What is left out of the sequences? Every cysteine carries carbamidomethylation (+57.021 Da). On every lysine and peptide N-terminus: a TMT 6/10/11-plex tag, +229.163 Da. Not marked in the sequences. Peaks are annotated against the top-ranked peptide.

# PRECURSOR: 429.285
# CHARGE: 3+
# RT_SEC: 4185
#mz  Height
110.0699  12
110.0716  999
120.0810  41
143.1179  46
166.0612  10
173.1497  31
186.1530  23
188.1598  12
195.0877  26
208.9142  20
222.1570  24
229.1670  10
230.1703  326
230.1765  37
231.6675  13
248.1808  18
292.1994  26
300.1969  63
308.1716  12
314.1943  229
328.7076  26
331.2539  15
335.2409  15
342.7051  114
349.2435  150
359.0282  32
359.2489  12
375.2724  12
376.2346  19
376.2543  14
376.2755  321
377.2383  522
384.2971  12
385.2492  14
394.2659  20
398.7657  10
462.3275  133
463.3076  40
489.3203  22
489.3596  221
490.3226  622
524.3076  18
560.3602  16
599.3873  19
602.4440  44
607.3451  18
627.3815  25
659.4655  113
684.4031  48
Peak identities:
- 376.2755: y1
- 489.3596: y2
- 602.4440: y3
- 659.4655: y4
- 398.7657: y5^2
- 377.2383: b1
- 490.3226: b2
- 627.3815: b3
- 314.1943: b3^2
- 684.4031: b4
- 342.7051: b4^2
- 359.2489: y1-NH3
- 349.2435: a1
- 462.3275: a2
- 599.3873: a3
- 195.0877: int HG
- 308.1716: int IHG
- 110.0716: imm H
- 120.0810: imm F
- 230.1703: tag ion
Best match: FIHGLIK
ID confidence: confident, 99%
Mods: only the fixed ones
Molecular formula: C57[13C]8H106N12[15N]2O12
Calculated mass: 1284.8324 Da
Share of listed intensity explained: 86%
Bonds covered: 6 of 6
Residues the ladder does not order: none

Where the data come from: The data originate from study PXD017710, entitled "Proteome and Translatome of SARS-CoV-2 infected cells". The sample was obtained from Homo sapiens. Proteolysis was carried out with trypsin. The measurements used Q Exactive HF as the mass spectrometer and HCD for fragmentation.